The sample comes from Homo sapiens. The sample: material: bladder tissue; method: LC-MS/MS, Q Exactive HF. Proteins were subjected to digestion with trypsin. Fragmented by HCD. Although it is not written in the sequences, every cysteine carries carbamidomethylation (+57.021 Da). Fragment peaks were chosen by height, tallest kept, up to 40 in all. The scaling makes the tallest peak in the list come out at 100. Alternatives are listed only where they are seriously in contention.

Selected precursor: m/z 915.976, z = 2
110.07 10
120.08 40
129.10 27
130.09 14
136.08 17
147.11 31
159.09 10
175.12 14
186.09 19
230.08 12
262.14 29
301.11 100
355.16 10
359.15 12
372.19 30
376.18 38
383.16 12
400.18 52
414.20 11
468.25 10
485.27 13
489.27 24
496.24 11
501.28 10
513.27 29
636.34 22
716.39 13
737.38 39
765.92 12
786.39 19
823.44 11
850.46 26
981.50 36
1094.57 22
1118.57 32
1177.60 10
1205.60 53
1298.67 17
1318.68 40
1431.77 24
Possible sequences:
1. ANDVLLSHMITFLNDK (confidence 0.99)
Mods: none | Calculated mass: 1829.9346 Da | Share of listed intensity explained: 84% | Protein: Phosphoinositide 3-kinase regulatory subunit 4 (PIK3R4, Q99570)
Explained peaks:
immonium H 110.07
immonium F 120.08
y1-H2O 129.10
y1-NH3 130.09
y1 147.11
b2 186.09
int(ND) 230.08
y2 262.14
b3 301.11
y3-NH3 359.15
a4 372.19
y3 376.18
b4-NH3 383.16
b4 400.18
a5 485.27
y4 489.27
b5-NH3 496.24
b5 513.27
y5 636.34
y12 2+ 716.39
y6 737.38
y13 2+ 765.92
y14 2+ 823.44
y7 850.46
b10 1094.57
y9 1118.57
b11-H2O 1177.60
y10 1205.60
y11 1318.68
y12 1431.77